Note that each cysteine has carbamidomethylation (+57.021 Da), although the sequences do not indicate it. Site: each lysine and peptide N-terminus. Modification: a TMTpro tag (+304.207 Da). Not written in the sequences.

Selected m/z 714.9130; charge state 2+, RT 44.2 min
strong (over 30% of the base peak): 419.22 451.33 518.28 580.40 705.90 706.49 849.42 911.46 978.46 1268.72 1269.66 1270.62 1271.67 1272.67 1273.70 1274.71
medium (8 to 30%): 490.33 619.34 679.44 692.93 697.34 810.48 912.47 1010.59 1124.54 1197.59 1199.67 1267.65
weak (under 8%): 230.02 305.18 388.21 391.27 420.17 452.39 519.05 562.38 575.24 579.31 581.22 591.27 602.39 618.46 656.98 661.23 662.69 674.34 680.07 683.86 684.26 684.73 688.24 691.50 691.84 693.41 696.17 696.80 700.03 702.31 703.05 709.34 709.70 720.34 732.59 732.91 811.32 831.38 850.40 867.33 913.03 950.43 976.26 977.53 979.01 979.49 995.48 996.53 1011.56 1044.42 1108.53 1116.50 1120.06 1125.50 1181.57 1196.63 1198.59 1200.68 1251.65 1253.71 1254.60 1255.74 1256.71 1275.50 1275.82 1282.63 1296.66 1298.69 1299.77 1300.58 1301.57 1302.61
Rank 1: NVTTEEK
Estimated probability: 99%
Theoretical neutral mass: 1427.8117 Da
Error: -0.2 ppm
Matched intensity: 34%
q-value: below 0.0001
From protein: Putative secreted alkaline phosphatase (KY5_0421, A0A291Q135)
Position in protein: 211-217
Taxon: Streptomyces formicae
Measured neutral mass: 1427.811 Da
Order not fixed by the main ion series: none
Assigned peaks:
| m/z | ion |
|---|---|
| 391.27 | a1 |
| 419.22 | b1 |
| 420.17 | b1+i |
| 451.33 | y1 |
| 452.39 | y1+i |
| 490.33 | a2 |
| 518.28 | b2 |
| 580.40 | y2 |
| 581.22 | y2+i |
| 591.27 | a3 |
| 602.39 | b3-NH3 |
| 619.34 | b3 |
| 702.31 | b4-H2O |
| 705.90 | prec-H2O²⁺ |
| 709.34 | y3 |
| 720.34 | b4 |
| 810.48 | y4 |
| 811.32 | y4+i |
| 831.38 | b5-H2O |
| 849.42 | b5 |
| 850.40 | b5+i |
| 911.46 | y5 |
| 912.47 | y5+i |
| 978.46 | b6 |
| 1010.59 | y6 |
| 1011.56 | y6+i |

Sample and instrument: Organism: Streptomyces formicae. Experimental condition: material: whole-cell biomass; medium: SFM agar; time: 5 days growth. The digestion used trypsin. Which instrument and fragmentation? Orbitrap Eclipse and CID. Low-resolution MS/MS; allow 0.5 m/z on fragment masses.